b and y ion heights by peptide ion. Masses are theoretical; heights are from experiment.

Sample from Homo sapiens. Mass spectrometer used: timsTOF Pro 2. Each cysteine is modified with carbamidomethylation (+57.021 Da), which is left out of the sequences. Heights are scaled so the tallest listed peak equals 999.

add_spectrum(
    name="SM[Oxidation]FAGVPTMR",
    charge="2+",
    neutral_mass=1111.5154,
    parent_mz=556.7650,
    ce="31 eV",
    mz=[235.075, 382.143, 453.180, 504.260, 510.202, 603.328, 609.270, 660.350, 731.387, 878.455],
    height=[293, 439, 247, 274, 129, 392, 247, 874, 999, 676],
    assignment=["b2+", "b3+", "b4+", "y4+", "b5+", "y5+", "b6+", "y6+", "y7+", "y8+"]
)

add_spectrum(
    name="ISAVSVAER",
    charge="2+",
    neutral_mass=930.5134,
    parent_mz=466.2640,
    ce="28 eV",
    mz=[272.160, 304.162, 371.229, 375.199, 458.261, 474.267, 561.299, 660.367, 731.405, 818.437],
    height=[303, 128, 180, 298, 239, 528, 810, 802, 999, 855],
    assignment=["b3+", "y2+", "b4+", "y3+", "b5+", "y4+", "y5+", "y6+", "y7+", "y8+"]
)

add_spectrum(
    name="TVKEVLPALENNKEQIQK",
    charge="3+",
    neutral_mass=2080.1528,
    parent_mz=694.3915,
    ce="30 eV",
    mz=[388.255, 557.329, 565.794, 645.357, 670.413, 718.909, 762.923, 773.452, 783.430, 838.503, 876.978, 941.026, 1001.537, 1411.754],
    height=[549, 606, 953, 624, 554, 970, 670, 121, 999, 549, 924, 797, 751, 676],
    assignment=["y3+", "b5+", "y9++", "y5+", "b6+", "b13++", "y13++", "y6+", "b14++", "b8+", "y15++", "y16++", "y8+", "y12+"]
)

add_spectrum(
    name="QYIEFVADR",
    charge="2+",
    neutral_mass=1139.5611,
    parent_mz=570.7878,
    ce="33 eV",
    mz=[290.146, 292.129, 361.183, 460.251, 607.320, 736.362, 849.446, 851.430, 1012.510],
    height=[492, 437, 835, 830, 999, 805, 547, 234, 552],
    assignment=["y2+", "b2+", "y3+", "y4+", "y5+", "y6+", "y7+", "b7+", "y8+"]
)